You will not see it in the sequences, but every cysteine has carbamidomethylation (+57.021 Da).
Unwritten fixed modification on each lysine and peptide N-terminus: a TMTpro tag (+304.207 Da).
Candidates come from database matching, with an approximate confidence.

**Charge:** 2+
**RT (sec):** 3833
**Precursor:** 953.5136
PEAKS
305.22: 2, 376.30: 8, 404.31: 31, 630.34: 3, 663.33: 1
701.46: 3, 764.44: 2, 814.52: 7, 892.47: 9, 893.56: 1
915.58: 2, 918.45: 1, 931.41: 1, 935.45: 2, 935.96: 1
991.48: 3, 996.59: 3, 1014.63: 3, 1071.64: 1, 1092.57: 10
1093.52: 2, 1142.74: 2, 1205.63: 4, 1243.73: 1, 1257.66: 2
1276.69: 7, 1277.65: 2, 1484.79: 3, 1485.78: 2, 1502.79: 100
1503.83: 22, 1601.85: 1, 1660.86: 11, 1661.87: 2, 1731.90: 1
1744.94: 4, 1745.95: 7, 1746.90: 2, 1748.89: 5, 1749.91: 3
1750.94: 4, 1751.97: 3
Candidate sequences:
* VPEAITVGATSNTDAR [firm]
Mods: only the fixed ones
Chemical formula: C74[13C]7H137N21[15N]2O29
Monoisotopic mass: 1905.0128 Da
Matched intensity: 86%
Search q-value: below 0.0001
Organism: Streptomyces formicae
Order not fixed by the main ion series: P2-E3, S11-D14
Interpreted peaks: 376.30 a1, 404.31 b1, 630.34 b3, 663.33 y6, 701.46 b4, 764.44 y7, 814.52 b5, 892.47 y9, 893.56 y9 iso1, 915.58 b6, 991.48 y10, 996.59 b7-H2O, 1014.63 b7, 1071.64 b8, 1092.57 y11, 1093.52 y11 iso1, 1142.74 b9, 1205.63 y12, 1243.73 b10, 1276.69 y13, 1277.65 y13 iso1, 1484.79 y15-H2O, 1502.79 y15, 1503.83 y15 iso1, 1660.86 b14, 1661.87 b14 iso1, 1731.90 b15

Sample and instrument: The material is from Streptomyces formicae. Conditions of this sample: material: whole-cell biomass; medium: SFM agar; time: 5 days growth. The peptides result from digestion with trypsin. Data were collected with CID fragmentation on Orbitrap Eclipse. Fragment m/z values are accurate only to about 0.5.